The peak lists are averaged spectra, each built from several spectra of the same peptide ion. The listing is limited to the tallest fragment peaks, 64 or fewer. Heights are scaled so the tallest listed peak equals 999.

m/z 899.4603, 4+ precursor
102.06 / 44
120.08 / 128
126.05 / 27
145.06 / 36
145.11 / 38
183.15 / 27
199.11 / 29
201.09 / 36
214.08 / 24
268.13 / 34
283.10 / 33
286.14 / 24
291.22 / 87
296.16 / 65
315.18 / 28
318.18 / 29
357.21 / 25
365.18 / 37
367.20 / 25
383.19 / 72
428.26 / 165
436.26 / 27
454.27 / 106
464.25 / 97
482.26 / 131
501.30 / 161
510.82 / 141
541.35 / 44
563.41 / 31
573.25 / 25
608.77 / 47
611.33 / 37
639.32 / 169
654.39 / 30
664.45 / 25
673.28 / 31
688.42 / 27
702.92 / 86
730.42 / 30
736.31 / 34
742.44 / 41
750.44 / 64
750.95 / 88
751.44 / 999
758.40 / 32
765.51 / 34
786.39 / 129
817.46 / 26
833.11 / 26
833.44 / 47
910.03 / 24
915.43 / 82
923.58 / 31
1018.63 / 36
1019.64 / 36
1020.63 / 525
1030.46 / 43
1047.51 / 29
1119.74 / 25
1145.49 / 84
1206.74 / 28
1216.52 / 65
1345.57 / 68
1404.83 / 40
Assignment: (+144.10)-TS(+79.97)LLFEDDAESGSSLFGLPPTSVPSATTK(+144.10)K(+144.10) - 0.80; or (+144.10)-T(+79.97)SLLFEDDAESGSSLFGLPPTSVPSATTK(+144.10)K(+144.10) - 0.15
Taxon: Mus musculus
Assigned peaks for the first candidate:
mz,ion
751.44,y12++
1020.63,y7
639.32,b4
428.26,b3-H3PO4
501.30,y12+++
510.82,y7++
482.26,internal PPTSV
786.39,b5
120.08,imm F
291.22,y1
702.92,y11++
1145.49,b8
915.43,b6
383.19,internal PPTS
1345.57,b10
1216.52,b9
296.16,internal PPT
541.35,b4-H3PO4
102.06,imm E
1030.46,b7
742.44,y12-H2O++
1404.83,y11
145.11,intact tag
611.33,a4
201.09,internal AE
145.06,internal SG
268.13,internal PTS-H2O
765.51,y4
758.40,a5
923.58,y6
563.41,y2
654.39,y10++
730.42,internal PSATTK(+144.10)
1047.51,b8-H3PO4
199.11,internal PT
318.18,internal LFG
1206.74,y9
315.18,b2-H3PO4
688.42,b5-H3PO4
664.45,y3
286.14,internal PTS
910.03,y15++

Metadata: Sample from Mus musculus. Peptides were fragmented with HCD.